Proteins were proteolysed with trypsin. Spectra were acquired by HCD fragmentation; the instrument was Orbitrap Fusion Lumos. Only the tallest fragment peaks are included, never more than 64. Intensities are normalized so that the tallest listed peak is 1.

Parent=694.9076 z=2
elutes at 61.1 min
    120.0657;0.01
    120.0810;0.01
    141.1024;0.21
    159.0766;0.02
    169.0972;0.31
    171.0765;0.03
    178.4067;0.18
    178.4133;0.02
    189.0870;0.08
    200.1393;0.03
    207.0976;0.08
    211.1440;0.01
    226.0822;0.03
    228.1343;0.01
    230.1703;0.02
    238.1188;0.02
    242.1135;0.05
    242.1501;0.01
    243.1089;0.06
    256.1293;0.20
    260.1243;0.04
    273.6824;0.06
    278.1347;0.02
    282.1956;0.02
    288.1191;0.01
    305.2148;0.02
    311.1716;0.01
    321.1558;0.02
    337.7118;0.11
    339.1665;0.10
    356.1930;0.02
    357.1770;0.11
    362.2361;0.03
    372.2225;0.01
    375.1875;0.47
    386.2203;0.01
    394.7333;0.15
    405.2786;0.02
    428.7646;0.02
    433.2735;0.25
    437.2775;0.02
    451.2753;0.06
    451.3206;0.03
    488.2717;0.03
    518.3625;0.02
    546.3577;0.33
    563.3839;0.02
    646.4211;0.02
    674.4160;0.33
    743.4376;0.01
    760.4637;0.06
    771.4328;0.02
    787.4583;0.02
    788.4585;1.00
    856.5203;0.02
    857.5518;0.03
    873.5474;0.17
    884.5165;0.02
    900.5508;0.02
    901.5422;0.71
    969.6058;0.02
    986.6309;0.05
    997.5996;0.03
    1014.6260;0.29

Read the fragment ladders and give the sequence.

The precursor at m/z 694.9076 with charge 2+ has a neutral mass of 1387.801 Da.

y ions, from the C-terminus, starting at water plus a proton (19.018):
y1 120.0657: +101.0479 = T
y2 207.0976: +87.0319 = S
y3 278.1347: +71.0371 = A
y4 375.1875: +97.0528 = P
y5 488.2717: +113.0842 = L/I
Interval from the last y ion to the full peptide (MH+): 900.54 = a gap of unknown composition

b series, read from the N-terminus, starting from a proton (1.007):
b1 362.2361: +361.2288 = G with the terminal +304.21
b2 433.2735: +71.0374 = A
b3 546.3577: +113.0842 = L/I
b4 674.4160: +128.0583 = Q
b5 788.4585: +114.0425 = N
b6 901.5422: +113.0837 = L/I
b7 1014.6260: +113.0838 = L/I

It matches (+304.21)-GALQNIIPAST, which is 1387.800 Da by calculation. The masses do not tell L from I, so that choice is not read from the ladders.

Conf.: high
Labelled peaks:
b5 788.4585
b6 901.5422
y4 375.1875
b3 546.3577
b4 674.4160
PA internal 169.0972
b7 1014.6260
b2 433.2735
PA-CO internal 141.1024
PAS internal 256.1293
a6 873.5474
y4-H2O 357.1770
y2-H2O 189.0870
y2 207.0976
a5 760.4637
QN internal 243.1089
a7 986.6309
y3-H2O 260.1243
b1 362.2361
y5 488.2717
NI-CO internal 200.1393
b7-NH3 997.5996
a3 518.3625
a4 646.4211
LQN internal 356.1930
PAS-H2O internal 238.1188
b6-NH3 884.5165
a2 405.2786
AS internal 159.0766
intact tag 305.2148
y3 278.1347
b5-NH3 771.4328
y1 120.0657
LQ internal 242.1501
IP internal 211.1440
NI internal 228.1343